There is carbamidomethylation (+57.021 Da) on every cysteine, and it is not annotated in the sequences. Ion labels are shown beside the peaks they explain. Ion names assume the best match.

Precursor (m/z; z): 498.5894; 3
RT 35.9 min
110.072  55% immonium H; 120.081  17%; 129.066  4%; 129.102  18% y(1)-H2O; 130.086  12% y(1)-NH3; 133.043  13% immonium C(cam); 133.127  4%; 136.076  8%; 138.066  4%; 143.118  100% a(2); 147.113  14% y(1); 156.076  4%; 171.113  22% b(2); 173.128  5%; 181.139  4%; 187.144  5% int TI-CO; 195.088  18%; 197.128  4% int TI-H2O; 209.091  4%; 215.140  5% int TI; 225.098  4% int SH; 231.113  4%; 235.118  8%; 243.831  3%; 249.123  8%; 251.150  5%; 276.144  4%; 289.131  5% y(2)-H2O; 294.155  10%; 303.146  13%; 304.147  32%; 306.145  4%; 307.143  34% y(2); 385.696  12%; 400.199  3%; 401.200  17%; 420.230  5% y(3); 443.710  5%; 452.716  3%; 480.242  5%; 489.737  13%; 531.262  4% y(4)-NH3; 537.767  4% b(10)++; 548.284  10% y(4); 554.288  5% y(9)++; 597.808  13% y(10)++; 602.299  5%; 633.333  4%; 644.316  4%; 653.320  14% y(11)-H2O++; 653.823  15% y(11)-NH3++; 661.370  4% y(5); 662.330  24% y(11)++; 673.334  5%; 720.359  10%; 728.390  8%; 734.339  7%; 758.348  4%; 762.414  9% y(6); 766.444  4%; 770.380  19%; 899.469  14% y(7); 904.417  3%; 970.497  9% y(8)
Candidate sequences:
1) GLESHAHTIQICK - almost certain, 99%
Mods: only the fixed ones
Calculated monoisotopic mass: 1492.7456 Da
Cleavages seen: 11 of 12
Protein's organism: Homo sapiens
Observed mass: 1492.746 Da
Order not shown by the fragments: G1-L2

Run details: The sample under study is from Homo sapiens. Peptide fragmentation: HCD.